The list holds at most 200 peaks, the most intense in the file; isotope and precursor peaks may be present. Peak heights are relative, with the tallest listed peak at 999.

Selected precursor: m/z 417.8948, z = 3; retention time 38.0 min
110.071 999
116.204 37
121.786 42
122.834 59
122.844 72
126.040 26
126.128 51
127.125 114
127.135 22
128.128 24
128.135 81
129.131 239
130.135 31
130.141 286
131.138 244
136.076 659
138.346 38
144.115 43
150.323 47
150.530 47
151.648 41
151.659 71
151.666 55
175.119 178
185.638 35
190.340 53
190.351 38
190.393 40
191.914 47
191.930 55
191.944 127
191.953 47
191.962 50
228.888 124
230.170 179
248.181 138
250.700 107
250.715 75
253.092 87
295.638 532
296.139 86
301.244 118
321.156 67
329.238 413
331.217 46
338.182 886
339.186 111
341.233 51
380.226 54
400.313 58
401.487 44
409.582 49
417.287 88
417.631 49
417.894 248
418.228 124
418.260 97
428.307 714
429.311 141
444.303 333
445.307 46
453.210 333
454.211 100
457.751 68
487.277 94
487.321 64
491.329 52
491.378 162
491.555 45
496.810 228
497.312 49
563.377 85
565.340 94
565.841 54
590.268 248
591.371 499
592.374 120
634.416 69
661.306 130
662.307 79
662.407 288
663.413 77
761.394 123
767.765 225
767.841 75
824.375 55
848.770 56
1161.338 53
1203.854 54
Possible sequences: {"[TMT6plex]-VVYAHDYR": "99%"}
Elemental formula: C55[13C]4H87N14[15N]O15; Monoisotopic mass: 1250.6611 Da; Intensity explained: 70%; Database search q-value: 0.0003; Order taken from the database: none
Peaks accounted for: 110.071 = imm(H), 126.128 = tag reporter, 127.125 = tag reporter, 127.135 = tag reporter, 128.128 = tag reporter, 128.135 = tag reporter, 129.131 = tag reporter, 130.135 = tag reporter, 130.141 = tag reporter, 131.138 = tag reporter, 136.076 = imm(Y), 175.119 = y(1), 230.170 = whole tag, 253.092 = internal HD, 295.638 = y(4)²⁺, 296.139 = y(4)²⁺ iso1, 301.244 = a(1), 321.156 = y(2)-NH3, 329.238 = b(1), 338.182 = y(2), 339.186 = y(2) iso1, 400.313 = a(2), 417.894 = precursor³⁺, 418.228 = precursor³⁺ iso1, 428.307 = b(2), 429.311 = b(2) iso1, 453.210 = y(3), 454.211 = y(3) iso1, 457.751 = b(6)²⁺, 563.377 = a(3), 590.268 = y(4), 591.371 = b(3), 592.374 = b(3) iso1, 634.416 = a(4), 661.306 = y(5), 662.307 = y(5) iso1, 662.407 = b(4), 663.413 = b(4) iso1, 824.375 = y(6)

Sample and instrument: The sample was taken from Lacticaseibacillus rhamnosus. Sample conditions: strain: BS-Pro-8 (KCTC 15876BP); material: bacterial vesicles (extracellular vesicles and cell-derived vesicles, pooled); method: TMT 6-plex, nano-LC C18, Orbitrap Exploris 480; tmt channels: extracellular vesicles and cell-derived vesicles. The proteins were cleaved with trypsin. The peptide ions were fragmented by HCD.